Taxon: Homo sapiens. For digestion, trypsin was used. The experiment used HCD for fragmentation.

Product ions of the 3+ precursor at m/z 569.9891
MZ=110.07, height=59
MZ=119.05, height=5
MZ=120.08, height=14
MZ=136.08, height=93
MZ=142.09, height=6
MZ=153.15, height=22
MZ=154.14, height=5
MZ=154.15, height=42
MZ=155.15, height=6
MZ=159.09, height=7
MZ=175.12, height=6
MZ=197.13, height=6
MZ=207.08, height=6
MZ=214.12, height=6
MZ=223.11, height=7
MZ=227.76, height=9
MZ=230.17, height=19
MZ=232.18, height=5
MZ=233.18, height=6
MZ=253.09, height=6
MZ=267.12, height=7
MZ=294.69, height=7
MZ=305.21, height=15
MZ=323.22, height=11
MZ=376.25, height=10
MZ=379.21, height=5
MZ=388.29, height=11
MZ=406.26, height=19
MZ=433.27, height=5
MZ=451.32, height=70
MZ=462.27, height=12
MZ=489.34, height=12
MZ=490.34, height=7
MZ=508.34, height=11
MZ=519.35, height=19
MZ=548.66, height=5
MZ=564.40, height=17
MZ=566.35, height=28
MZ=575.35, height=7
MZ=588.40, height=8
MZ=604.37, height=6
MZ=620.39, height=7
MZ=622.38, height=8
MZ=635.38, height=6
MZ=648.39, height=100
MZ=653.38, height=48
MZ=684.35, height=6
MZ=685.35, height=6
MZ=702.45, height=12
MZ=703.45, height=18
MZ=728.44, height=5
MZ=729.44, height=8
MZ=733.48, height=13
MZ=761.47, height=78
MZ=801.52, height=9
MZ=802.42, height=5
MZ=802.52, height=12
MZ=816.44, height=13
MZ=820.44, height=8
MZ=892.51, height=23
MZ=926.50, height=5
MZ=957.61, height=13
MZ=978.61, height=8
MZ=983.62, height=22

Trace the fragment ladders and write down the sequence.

A neutral mass of 1706.945 Da follows from the precursor at m/z 569.9891 with charge 3+.

y series, read from the C-terminus, beginning at water plus a proton (19.018):
y1 451.32: +432.30 = K(+304.21)
y2 566.35: +115.03 = D
y3 653.38: +87.03 = S
y4 816.44: +163.06 = Y
Difference between MH+ and the last y ion: 891.51 = a gap (residues unknown)

Starting from a proton (1.007), the b series reads from the N-terminus:
b1 406.26: +405.25 = T with the terminal +304.21
b2 519.35: +113.09 = L/I
b3 648.39: +129.04 = E
b4 761.47: +113.08 = L/I
b5 892.51: +131.04 = M

The match is [TMTpro]-TIELMYSDK[TMTpro] (calculated mass 1706.941 Da). Note that the steps do not separate L from I.

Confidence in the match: 0.99
Peak assignments:
y(1) 451.32
y(2) 566.35
y(3) 653.38
y(4) 816.44
b(1) 406.26
b(2) 519.35
b(3) 648.39
b(4) 761.47
b(5) 892.51
a(3) 620.39
a(4) 733.48
imm Y 136.08
whole tag 305.21